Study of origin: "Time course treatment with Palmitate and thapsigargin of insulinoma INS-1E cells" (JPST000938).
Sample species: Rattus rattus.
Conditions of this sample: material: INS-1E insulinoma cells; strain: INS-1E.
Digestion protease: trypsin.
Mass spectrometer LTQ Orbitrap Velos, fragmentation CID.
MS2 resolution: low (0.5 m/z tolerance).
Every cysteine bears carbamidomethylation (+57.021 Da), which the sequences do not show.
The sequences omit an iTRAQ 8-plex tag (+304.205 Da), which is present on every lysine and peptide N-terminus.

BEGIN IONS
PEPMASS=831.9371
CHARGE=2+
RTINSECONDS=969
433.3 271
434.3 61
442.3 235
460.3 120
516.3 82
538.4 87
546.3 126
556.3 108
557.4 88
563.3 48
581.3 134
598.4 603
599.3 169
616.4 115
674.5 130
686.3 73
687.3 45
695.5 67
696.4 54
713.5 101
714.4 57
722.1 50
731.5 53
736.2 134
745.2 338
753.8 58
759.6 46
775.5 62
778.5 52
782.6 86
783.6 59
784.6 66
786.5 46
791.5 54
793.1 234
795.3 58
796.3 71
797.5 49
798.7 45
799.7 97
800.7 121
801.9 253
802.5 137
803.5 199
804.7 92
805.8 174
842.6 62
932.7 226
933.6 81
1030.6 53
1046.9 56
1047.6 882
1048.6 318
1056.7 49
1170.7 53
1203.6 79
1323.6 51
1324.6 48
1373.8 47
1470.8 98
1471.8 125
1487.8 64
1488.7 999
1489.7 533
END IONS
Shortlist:
* QLQEEDRGIDR - 99%
Mods: only the fixed ones; Calculated mass: 1661.8640 Da; Precursor error: -2.6 ppm; Share of listed intensity explained: 66%; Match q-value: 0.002; From protein: Calcium uniporter protein (Mcu, A6K3V1); Position in protein: 113-123; Precursor neutral mass: 1661.860 Da
Ions assigned: 1488.7 b(10) | 1047.6 b(6) | 598.4 y(5)-H2O | 1489.7 b(10) iso1 | 745.2 b(10)++ | 1048.6 b(6) iso1 | 433.3 b(1) | 442.3 y(4)-H2O | 932.7 b(5) | 803.5 b(4) | 674.5 b(3) | 546.3 b(2) | 1471.8 b(10)-NH3 | 460.3 y(4) | 616.4 y(5) | 713.5 y(6)-H2O | 1470.8 b(10)-H2O | 804.7 b(4) iso1 | 933.6 b(5) iso1 | 1203.6 b(7) | 775.5 a(4) | 842.6 y(7)-H2O | 434.3 b(1) iso1 | 731.5 y(6) | 1030.6 b(6)-NH3 | 1373.8 b(9) | 786.5 b(4)-NH3